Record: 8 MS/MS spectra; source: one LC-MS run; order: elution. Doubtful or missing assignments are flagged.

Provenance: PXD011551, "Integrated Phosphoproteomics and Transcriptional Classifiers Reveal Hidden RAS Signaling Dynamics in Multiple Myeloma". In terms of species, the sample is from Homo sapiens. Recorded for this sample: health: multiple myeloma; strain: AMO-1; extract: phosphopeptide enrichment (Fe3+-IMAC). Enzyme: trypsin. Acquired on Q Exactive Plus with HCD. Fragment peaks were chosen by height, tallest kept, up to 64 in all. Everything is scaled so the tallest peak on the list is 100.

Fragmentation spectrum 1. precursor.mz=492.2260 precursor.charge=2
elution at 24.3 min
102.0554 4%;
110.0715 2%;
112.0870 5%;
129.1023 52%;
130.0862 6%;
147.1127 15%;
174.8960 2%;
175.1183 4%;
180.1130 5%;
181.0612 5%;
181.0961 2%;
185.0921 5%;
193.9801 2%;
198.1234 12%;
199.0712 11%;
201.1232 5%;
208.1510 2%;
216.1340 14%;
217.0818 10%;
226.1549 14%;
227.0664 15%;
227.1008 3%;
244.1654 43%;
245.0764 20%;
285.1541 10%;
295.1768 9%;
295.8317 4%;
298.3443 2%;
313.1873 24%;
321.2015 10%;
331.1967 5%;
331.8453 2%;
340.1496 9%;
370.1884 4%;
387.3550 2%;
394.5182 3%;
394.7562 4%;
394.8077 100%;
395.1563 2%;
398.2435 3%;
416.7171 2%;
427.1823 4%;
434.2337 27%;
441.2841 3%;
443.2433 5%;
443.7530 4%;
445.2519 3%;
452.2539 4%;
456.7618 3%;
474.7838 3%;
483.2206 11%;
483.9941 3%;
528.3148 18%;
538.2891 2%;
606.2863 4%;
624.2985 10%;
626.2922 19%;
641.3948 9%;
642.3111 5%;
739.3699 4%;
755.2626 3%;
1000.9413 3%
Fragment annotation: y1 +K = 147.1127; y2 +P = 244.1654; y3 +S = 331.1967; y5 +S[+79.9663]K = 626.2922; y6 +L = 739.3699; y6^2 = 370.1884; b2 +ED = 245.0764; y1-H2O = 129.1023; y1-NH3 = 130.0862; y2-H2O = 226.1549; y3-H2O = 313.1873; y4-H2O = 441.2841; y5-H3PO4 = 528.3148; y6-H3PO4 = 641.3948; y6-H3PO4^2 = 321.2015; b2-H2O = 227.0664; b3-H2O = 340.1496; b4-H3PO4 = 427.1823; b6-H3PO4 = 642.3111; a1 = 102.0554; a2 = 217.0818; precursor-H2O^2 = 483.2206; internal SP = 185.0921; internal KS-H2O = 198.1234; internal KS = 216.1340
Sequence: EDLS[+79.9663]KSPK
Est. probability: 0.60
Competing matches: EDLSKS[+79.9663]PK, probability 0.40
Localization is not certain.
Protein match: Rho guanine nucleotide exchange factor 7 (ARHGEF7, Q14155)

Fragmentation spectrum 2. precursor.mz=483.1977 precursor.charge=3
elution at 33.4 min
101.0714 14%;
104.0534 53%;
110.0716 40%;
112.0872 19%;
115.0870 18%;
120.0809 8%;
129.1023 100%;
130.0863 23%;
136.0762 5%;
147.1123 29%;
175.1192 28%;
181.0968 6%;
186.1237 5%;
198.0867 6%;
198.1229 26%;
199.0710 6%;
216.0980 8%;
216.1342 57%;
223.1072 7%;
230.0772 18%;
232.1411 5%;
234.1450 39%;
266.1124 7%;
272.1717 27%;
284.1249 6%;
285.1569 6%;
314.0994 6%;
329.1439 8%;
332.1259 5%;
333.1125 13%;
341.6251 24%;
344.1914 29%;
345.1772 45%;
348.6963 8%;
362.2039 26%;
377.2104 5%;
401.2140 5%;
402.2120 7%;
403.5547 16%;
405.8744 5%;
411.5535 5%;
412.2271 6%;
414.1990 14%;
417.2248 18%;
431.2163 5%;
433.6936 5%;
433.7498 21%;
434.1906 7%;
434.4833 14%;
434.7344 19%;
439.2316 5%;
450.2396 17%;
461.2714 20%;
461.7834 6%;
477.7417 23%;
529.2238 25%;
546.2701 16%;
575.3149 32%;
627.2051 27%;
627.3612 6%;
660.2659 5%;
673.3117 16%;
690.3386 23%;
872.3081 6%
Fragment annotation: y1 +K = 147.1123; y2 +S = 234.1450; y3 +Q = 362.2039; y4 +V = 461.2714; y5 +N = 575.3149; y6 +D = 690.3386; b5 = 627.2051; b5^2 = 314.0994; y1-H2O = 129.1023; y1-NH3 = 130.0863; y2-H2O = 216.1342; y3-H2O = 344.1914; y3-NH3 = 345.1772; y6-NH3 = 673.3117; b2-H3PO4 = 198.1229; b3-H3PO4 = 285.1569; b4-H3PO4 = 414.1990; b5-H3PO4 = 529.2238; b6-H3PO4 = 660.2659; internal QS-H2O = 198.0867; internal QS = 216.0980; internal DN = 230.0772; internal DNV = 329.1439; imm(Q) = 101.0714; imm(M) = 104.0534
Sequence: S[+79.9663]KSEDMDNVQSK
Est. probability: 0.75
Competing matches: SKS[+79.9663]EDMDNVQSK, probability 0.25
Localization is not certain.
Protein match: Activating transcription factor 7-interacting protein 1 (ATF7IP, Q6VMQ6)

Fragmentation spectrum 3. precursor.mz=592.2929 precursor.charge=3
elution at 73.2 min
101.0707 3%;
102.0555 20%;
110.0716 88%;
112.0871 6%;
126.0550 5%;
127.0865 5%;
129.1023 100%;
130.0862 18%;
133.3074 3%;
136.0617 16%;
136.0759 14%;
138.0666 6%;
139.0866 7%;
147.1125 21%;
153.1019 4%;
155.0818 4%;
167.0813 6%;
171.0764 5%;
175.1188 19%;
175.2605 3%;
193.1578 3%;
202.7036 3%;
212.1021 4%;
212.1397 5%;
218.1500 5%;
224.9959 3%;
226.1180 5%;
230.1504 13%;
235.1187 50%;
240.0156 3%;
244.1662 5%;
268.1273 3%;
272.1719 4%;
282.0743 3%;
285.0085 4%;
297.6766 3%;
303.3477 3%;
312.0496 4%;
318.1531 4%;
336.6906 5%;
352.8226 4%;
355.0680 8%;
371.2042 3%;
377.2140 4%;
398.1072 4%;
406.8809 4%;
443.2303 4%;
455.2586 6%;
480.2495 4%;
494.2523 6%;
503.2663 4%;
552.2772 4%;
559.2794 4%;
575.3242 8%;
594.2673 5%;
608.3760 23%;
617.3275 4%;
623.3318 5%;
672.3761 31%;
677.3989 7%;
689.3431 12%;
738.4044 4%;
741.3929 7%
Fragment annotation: y1 +K = 147.1125; y2 +A = 218.1500; y5 +PLM[+15.9949] = 575.3242; y6 +P = 672.3761; y6^2 = 336.6906; b2 +HP = 235.1187; b6 = 594.2673; y1-H2O = 129.1023; y1-NH3 = 130.0862; y6-CH4SO = 608.3760; y7-H3PO4 = 741.3929; y7-H3PO4^2 = 371.2042; b3-H2O = 318.1531; b7-H2O = 689.3431; b10-H3PO4^2 = 503.2663; internal TK-H2O = 212.1397; internal TK = 230.1504; imm(H) = 110.0716
Sequence: HPTGNSITKS[+79.9663]PPLM[+15.9949]AK
Est. probability: 0.85
Monoisotopic mass: 1773.8485 Da
Bonds covered: 6 of 15
Protein match: DENN domain-containing protein 4C (DENND4C, Q5VZ89)

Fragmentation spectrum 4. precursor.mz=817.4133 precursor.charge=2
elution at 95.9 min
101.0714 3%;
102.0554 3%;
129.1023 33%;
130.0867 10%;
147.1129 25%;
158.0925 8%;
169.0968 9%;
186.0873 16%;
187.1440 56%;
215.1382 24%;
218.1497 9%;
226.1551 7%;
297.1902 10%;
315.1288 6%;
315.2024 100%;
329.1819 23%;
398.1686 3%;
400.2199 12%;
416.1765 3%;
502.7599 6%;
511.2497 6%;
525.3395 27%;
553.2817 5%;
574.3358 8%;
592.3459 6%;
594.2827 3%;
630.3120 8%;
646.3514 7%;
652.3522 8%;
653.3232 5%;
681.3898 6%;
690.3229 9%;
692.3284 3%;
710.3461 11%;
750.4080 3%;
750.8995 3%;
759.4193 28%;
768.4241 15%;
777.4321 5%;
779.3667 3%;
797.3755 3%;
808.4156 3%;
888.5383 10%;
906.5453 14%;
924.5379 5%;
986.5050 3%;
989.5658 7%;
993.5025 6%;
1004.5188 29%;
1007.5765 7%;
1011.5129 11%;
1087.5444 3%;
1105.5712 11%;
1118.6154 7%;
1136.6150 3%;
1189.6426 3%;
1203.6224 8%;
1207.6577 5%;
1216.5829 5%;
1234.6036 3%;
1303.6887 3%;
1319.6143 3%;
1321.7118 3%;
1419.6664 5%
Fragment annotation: y1 +K = 147.1129; y2 +A = 218.1497; y3 +P = 315.2024; y5 +PL = 525.3395; y6 +S[+79.9663] = 692.3284; y7 +S = 779.3667; y9 +PK = 1004.5188; y9^2 = 502.7599; y10 +T = 1105.5712; y10^2 = 553.2817; y11 +E = 1234.6036; y12^2 +A = 653.3232; y13 +N = 1419.6664; y13^2 = 710.3461; b2 +TL = 215.1382; b3 +N = 329.1819; b4 +A = 400.2199; b6 +ET = 630.3120; b12 = 1319.6143; y1-H2O = 129.1023; y1-NH3 = 130.0867; y3-H2O = 297.1902; y7-H3PO4 = 681.3898; y9-H3PO4 = 906.5453; y9-H2O = 986.5050; y10-H3PO4 = 1007.5765; y10-H2O = 1087.5444; y11-H3PO4 = 1136.6150; y11-H2O = 1216.5829; y12-H3PO4 = 1207.6577; y13-H3PO4 = 1321.7118; b5-H2O = 511.2497; b10-H3PO4 = 1011.5129; a2 = 187.1440; precursor-H3PO4^2 = 768.4241; precursor-H2O^2 = 808.4156; internal NA-CO = 158.0925; internal PA = 169.0968; internal NA = 186.0873; internal PK = 226.1551; internal NAE = 315.1288; internal NAET = 416.1765; internal PKSS[+79.9663]PL = 690.3229; imm(E) = 102.0554
Sequence: TLNAETPKSS[+79.9663]PLPAK
Est. probability: 0.90
Competing matches: TLNAETPKS[+79.9663]SPLPAK, probability 0.10
Localization is not certain.
Monoisotopic mass: 1632.8124 Da
Bonds covered: 11 of 14
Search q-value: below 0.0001
Protein match: 7SK snRNA methylphosphate capping enzyme (MEPCE, Q7L2J0)

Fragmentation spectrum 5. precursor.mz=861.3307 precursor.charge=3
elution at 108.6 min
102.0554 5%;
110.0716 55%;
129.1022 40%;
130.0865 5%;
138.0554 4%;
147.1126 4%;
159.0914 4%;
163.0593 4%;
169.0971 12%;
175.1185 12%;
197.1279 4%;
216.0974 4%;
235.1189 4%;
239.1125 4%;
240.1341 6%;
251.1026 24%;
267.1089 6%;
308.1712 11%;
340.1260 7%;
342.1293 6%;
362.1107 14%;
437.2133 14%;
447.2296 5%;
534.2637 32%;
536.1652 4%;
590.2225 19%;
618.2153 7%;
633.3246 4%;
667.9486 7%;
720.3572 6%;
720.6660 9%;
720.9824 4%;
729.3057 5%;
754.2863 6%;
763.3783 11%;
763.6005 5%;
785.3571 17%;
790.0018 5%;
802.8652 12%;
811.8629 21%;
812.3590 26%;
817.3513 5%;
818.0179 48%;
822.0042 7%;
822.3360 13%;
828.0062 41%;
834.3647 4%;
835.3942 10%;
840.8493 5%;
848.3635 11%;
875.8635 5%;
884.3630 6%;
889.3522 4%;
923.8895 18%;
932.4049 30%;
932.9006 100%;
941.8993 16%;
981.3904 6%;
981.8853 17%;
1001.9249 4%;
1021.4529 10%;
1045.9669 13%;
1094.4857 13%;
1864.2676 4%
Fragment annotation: y1 +R = 175.1185; y4 +GSQ = 447.2296; y5 +S = 534.2637; y6 +V = 633.3246; y7 +S = 720.3572; y8 +D = 835.3942; y10 +GE = 1021.4529; b5 = 536.1652; imm(E) = 102.0554
Sequence: GTM[+15.9949]DDISQEEGSS[+79.9663]QGEDSVSGSQR
Est. probability: 0.40
Competing matches: GTM[+15.9949]DDISQEEGS[+79.9663]SQGEDSVSGSQR, probability 0.25; GTM[+15.9949]DDIS[+79.9663]QEEGSSQGEDSVSGSQR, probability 0.20
Localization is not certain.
Protein match: Structural maintenance of chromosomes protein 1A (SMC1A, Q14683)

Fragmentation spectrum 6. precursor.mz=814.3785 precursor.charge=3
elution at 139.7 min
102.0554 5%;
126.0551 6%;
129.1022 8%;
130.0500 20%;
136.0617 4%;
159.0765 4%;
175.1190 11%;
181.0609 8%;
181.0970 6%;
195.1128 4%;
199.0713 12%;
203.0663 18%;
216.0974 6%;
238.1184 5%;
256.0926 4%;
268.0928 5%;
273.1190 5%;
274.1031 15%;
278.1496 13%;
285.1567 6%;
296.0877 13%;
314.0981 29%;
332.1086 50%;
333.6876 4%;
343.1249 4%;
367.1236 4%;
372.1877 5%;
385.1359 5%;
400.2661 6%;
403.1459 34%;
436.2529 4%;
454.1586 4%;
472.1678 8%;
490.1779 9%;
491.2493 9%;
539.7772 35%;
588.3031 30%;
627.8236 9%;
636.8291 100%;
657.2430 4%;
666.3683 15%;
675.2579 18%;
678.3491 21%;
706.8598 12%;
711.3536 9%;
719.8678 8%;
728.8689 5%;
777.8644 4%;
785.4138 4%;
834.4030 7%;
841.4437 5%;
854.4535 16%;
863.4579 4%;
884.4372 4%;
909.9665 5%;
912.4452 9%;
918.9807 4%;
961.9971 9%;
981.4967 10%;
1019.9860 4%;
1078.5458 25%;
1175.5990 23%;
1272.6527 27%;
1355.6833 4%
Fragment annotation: y1 +R = 175.1190; y5 = 666.3683; y5^2 = 333.6876; y7 +SM = 884.4372; y8 +P = 981.4967; y8^2 = 491.2493; y9 +P = 1078.5458; y9^2 = 539.7772; y10 +P = 1175.5990; y10^2 = 588.3031; y11 +P = 1272.6527; y11^2 = 636.8291; y13^2 +TT[+79.9663] = 777.8644; y14^2 +I = 834.4030; y16^2 +GV = 912.4452; y18^2 +SQ = 1019.9860; b1 +[+42.0106]-S = 130.0500; b3 +SD = 332.1086; b4 +A = 403.1459; b5 +S = 490.1779; b7 +QG = 675.2579; y11-H2O^2 = 627.8236; y12-H3PO4 = 1355.6833; y12-H3PO4^2 = 678.3491; y13-H3PO4^2 = 728.8689; y14-H3PO4^2 = 785.4138; y16-H3PO4^2 = 863.4579; b2-H2O = 199.0713; b3-H2O = 314.0981; b4-H2O = 385.1359; b5-H2O = 472.1678; b7-H2O = 657.2430; a1 = 102.0554; internal AS = 159.0765; internal PP = 195.1128; internal SD = 203.0663; internal SQ = 216.0974; internal SDA-H2O = 256.0926; internal SQG = 273.1190; internal SDA = 274.1031; internal QGV = 285.1567; internal SQGV = 372.1877
Sequence: [+42.0106]-SSDASQGVITT[+79.9663]PPPPSMPHKER
Est. probability: 0.99
Monoisotopic mass: 2440.1094 Da
Bonds covered: 15 of 21
Protein match: Gamma-adducin (ADD3, Q9UEY8)

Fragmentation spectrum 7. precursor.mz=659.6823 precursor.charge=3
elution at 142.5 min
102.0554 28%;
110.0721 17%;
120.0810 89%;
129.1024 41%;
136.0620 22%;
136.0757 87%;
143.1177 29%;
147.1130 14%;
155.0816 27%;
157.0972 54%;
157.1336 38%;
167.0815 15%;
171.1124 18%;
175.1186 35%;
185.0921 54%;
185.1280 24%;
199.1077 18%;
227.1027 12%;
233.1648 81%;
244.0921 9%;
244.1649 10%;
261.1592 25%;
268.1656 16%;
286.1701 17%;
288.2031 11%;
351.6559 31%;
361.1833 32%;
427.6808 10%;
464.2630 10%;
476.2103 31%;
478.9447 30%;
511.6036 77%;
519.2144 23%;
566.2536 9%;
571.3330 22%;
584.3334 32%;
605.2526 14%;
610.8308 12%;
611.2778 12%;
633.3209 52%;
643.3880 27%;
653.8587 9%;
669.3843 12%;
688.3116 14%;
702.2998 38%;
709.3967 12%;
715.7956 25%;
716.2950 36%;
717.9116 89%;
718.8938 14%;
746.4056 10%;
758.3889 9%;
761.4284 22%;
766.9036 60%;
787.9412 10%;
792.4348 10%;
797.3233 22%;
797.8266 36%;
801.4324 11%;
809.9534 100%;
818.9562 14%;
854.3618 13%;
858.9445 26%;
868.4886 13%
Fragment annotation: y1 +K = 147.1130; y6 = 643.3880; y11^2 = 633.3209; y14^2 +PGL = 766.9036; y16^2 +PS = 858.9445; b2 +LF = 261.1592; y1-H2O = 129.1024; y11-H3PO4^2 = 584.3334; y13-H3PO4^2 = 669.3843; y14-H3PO4^2 = 717.9116; y14-NH3^2 = 758.3889; y15-H3PO4^2 = 761.4284; y16-H3PO4^2 = 809.9534; a2 = 233.1648; internal PGL = 268.1656; imm(F) = 120.0810
Sequence: LFPSPGLPT[+79.9663]RTSPVRGSK
Est. probability: 0.35
Competing matches: LFPSPGLPTRT[+79.9663]SPVRGSK, probability 0.35; LFPSPGLPTRTS[+79.9663]PVRGSK, probability 0.15
Localization is not certain.
Protein match: Patatin-like phospholipase domain-containing protein 6 (PNPLA6, Q8IY17)

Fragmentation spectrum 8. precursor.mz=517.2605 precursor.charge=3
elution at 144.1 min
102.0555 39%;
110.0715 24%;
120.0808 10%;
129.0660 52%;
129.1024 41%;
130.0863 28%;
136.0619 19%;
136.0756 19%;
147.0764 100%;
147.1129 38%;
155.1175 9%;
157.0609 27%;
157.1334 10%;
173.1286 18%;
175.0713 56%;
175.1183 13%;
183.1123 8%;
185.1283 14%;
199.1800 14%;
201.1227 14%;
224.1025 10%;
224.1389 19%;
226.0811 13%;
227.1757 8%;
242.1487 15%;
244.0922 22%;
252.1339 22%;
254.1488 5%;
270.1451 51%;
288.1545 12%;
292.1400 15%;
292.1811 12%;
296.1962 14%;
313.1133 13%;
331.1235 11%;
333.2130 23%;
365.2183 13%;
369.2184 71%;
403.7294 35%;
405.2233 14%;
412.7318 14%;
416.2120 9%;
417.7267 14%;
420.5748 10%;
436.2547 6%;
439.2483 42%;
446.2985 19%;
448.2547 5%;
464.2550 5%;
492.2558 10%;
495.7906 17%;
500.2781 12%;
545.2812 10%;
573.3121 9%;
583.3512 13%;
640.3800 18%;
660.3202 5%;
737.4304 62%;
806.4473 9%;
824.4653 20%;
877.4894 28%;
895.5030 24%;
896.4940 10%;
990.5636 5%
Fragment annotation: y1 +K = 147.1129; y3 +SV = 333.2130; y4 +I = 446.2985; y5 +H = 583.3512; y5^2 = 292.1811; y6 +G = 640.3800; y7 +P = 737.4304; y7^2 = 369.2184; b2 +SS = 175.0713; y1-H2O = 129.1024; y1-NH3 = 130.0863; y8-H3PO4 = 806.4473; y8-H3PO4^2 = 403.7294; y9-H3PO4 = 877.4894; y9-H3PO4^2 = 439.2483; y10-H3PO4 = 990.5636; y10-H3PO4^2 = 495.7906; b2-H2O = 157.0609; b3-H2O = 244.0922; b4-H2O = 331.1235; a2 = 147.0764; internal LA-CO = 157.1334; internal SL-CO = 173.1286; internal SL-H2O = 183.1123; internal LA = 185.1283; internal LL-CO = 199.1800; internal SL = 201.1227; internal LL = 227.1757; internal SSL-H2O = 270.1451; internal SSL = 288.1545; internal PGH = 292.1400; internal PGHI = 405.2233; internal PGHIS = 492.2558; imm(H) = 110.0715
Sequence: SSSSLLAS[+79.9663]PGHISVK
Est. probability: 0.85
Monoisotopic mass: 1548.7549 Da
Bonds covered: 7 of 14
Protein match: Extended synaptotagmin-2 (ESYT2, A0FGR8)